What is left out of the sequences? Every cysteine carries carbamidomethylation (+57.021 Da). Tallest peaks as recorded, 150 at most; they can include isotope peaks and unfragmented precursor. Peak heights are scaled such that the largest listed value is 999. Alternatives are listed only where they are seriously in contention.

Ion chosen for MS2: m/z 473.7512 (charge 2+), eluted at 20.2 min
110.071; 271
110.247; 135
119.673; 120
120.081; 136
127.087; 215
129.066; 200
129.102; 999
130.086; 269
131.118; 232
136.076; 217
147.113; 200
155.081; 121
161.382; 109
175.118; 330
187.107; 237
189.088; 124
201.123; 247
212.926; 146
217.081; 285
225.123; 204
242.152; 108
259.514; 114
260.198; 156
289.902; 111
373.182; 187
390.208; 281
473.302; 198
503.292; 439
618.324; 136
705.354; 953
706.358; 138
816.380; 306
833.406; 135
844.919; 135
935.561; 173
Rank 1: IQSDISQR
Confidence: near certain, 99%
PTMs: none | Molecular formula: C38H67N13O15 | Mass error: -0.1 ppm | Matched intensity: 38% | Bond coverage: 6 of 7 | Protein match: Uncharacterized protein YnfD (ynfD, P76172) | Protein's organism: Escherichia coli | Stretches of unproven order: S6-Q7
Fragment annotation: 175.12 (y1); 225.12 (b2-NH3); 242.15 (b2); 373.18 (y3-NH3); 390.21 (y3); 503.29 (y4); 618.32 (y5); 705.35 (y6); 706.36 (y6 isotope); 816.38 (y7-NH3); 833.41 (y7)

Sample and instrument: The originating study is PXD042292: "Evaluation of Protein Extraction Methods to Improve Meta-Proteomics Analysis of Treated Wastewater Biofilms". Lysis at 99 °C in method-specific buffer, TCA precipitation, acetone washes, urea resuspension, FASP trypsin digestion, C18 desalting; nanoLC on PepMap C18 (98 min gradient), Q Exactive HF, DDA top-20 HCD. Proteins were subjected to digestion with trypsin. Data acquired on Q Exactive HF.